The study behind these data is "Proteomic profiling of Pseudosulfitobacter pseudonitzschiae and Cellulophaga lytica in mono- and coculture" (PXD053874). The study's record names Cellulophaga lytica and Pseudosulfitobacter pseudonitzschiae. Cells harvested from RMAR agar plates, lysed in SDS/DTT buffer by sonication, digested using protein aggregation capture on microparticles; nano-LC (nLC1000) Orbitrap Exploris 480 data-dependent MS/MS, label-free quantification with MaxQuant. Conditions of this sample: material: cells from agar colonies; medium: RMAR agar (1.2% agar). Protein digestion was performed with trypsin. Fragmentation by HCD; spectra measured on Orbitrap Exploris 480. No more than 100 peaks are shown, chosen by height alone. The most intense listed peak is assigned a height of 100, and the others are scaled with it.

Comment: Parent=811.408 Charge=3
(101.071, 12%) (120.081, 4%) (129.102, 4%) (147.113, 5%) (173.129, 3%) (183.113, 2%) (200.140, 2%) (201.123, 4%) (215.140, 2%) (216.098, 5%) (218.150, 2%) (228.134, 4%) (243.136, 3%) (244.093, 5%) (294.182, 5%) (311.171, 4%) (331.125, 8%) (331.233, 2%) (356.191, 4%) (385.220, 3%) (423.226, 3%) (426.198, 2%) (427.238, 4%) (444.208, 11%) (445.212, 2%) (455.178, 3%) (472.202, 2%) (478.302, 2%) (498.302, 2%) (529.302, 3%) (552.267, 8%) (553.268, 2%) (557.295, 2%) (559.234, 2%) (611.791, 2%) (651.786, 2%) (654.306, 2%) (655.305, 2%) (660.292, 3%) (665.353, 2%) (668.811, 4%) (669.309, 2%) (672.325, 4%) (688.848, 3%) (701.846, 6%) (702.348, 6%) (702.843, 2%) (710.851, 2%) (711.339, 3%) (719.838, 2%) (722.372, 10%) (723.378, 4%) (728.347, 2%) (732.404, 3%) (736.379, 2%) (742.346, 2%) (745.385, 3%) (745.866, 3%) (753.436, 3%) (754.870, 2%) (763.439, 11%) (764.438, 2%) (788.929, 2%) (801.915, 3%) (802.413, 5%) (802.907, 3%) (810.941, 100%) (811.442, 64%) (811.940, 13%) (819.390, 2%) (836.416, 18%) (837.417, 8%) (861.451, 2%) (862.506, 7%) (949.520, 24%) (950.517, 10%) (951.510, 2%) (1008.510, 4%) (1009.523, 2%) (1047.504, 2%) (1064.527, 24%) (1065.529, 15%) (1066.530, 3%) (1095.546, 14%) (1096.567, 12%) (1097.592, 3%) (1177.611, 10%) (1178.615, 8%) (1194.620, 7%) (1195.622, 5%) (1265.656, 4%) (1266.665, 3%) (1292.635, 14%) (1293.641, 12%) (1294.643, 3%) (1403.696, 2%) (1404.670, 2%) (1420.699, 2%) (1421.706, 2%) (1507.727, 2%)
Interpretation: IELHKEEDNNNFSVGDIFLAK - firm, 99%
Molecular formula: C108H166N28O36
Theoretical neutral mass: 2431.2020 Da
Share of listed intensity explained: 13%
Backbone bonds with an ion: 10 of 20
Taxon: Cellulophaga lytica
Neutral mass: 2431.202 Da
Order not shown by the fragments: I1-E2, L3-N10, G15-I17
Explained peaks: 147.113 is y1, 218.150 is y2, 331.233 is y3, 478.302 is y4, 763.439 is y7, 862.506 is y8, 1095.546 is y19 2+, 243.136 is b2, 611.791 is b10 2+, 668.811 is b11 2+, 742.346 is b12 2+, 129.102 is y1-H2O, 200.140 is y2-H2O, 201.123 is y2-NH3, 732.404 is b6-H2O, 861.451 is b7-H2O, 660.292 is b11-NH3 2+, 215.140 is a2, 120.081 is imm(F), 669.309 is b11 2+ iso1, 764.438 is y7 iso1